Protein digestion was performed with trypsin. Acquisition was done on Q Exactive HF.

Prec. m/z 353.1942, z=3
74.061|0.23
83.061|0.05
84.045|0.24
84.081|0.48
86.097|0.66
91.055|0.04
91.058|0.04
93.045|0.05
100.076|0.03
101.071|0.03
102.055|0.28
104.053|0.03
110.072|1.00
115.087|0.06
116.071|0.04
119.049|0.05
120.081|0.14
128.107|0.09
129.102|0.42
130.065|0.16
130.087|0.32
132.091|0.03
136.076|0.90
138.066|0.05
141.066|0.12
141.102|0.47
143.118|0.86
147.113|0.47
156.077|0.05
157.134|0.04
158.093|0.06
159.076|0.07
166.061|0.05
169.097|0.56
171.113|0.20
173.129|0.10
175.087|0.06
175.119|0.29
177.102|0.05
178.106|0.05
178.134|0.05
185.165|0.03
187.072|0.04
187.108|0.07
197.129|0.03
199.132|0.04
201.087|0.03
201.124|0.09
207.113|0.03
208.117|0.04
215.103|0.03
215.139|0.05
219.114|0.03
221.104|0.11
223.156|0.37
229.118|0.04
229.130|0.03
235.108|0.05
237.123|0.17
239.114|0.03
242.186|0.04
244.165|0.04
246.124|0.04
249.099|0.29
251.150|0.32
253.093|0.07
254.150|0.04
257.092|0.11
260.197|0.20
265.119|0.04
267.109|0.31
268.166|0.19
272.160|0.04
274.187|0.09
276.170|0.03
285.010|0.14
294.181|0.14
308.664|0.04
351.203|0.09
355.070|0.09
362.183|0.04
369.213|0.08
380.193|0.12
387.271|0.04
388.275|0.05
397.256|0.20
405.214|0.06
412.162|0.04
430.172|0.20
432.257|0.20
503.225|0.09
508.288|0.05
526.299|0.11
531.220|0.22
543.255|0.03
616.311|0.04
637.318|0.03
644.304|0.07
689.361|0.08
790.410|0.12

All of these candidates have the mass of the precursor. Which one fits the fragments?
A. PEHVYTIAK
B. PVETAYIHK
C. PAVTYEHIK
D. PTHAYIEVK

Answer: C (PAVTYEHIK). b and y ions matched to peaks: 2 for A, 5 for B, 11 for C and 2 for D.

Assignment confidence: 99%
Peak annotations: y1^2 = 74.06, imm(E-18) = 84.05, imm(K-17) = 84.08, imm(L/I) = 86.10, imm(E) = 102.06, imm(H) = 110.07, y1-18 = 129.10, y1-17 = 130.09, imm(Y) = 136.08, a2 = 141.10, y1 = 147.11, b2 = 169.10, y3^2 = 199.13, y2-18 = 242.19, internal AVT-18 = 254.15, y2 = 260.20, b3 = 268.17, internal AVT = 272.16, b4-18 = 351.20, internal EHI-18 = 362.18, b4 = 369.21, internal EHI = 380.19, y3 = 397.26, internal YEH-18 = 412.16, internal YEH = 430.17, y4-18 = 508.29, y4 = 526.30, internal TYEH = 531.22, internal YEHI = 543.26, y5 = 689.36, y6 = 790.41